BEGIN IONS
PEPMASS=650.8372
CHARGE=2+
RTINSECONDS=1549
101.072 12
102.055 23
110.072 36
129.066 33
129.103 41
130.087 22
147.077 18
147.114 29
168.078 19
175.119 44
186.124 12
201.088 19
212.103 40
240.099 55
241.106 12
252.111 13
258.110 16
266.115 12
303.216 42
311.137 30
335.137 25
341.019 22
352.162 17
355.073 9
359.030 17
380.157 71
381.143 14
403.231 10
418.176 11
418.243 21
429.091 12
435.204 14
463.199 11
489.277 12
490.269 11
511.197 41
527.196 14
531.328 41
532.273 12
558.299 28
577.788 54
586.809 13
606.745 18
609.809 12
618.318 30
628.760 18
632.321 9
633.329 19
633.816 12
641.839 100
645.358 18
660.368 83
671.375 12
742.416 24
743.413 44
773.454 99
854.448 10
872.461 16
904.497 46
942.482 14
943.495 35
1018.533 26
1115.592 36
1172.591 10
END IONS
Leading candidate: QGPNMLEIDRK - 90%
Modifications: none
Calculated mass: 1299.6605 Da
Intensity explained: 53%
Bond coverage: 10 of 10
Protein: Large ribosomal subunit protein mL38 (MRPL35, Q06678)
Protein positions: 303-313
Taxon: Saccharomyces cerevisiae
Neutral mass: 1299.660 Da
Peak labels: 101.072: a1, 102.055: immonium E, 129.103: y1-H2O, 130.087: y1-NH3, 147.114: y1, 168.078: b2-H2O, 212.103: PN internal, 266.115: b3-NH3, 303.216: y2, 380.157: b4-NH3, 418.243: y3, 511.197: b5-NH3, 531.328: y4, 558.299: y9++, 577.788: b10++, 586.809: y10++, 641.839: precursor-H2O++, 660.368: y5, 773.454: y6, 904.497: y7, 1018.533: y8, 1115.592: y9

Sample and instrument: Sample species: Saccharomyces cerevisiae. Proteins were proteolysed with trypsin. The spectra were recorded with HCD fragmentation.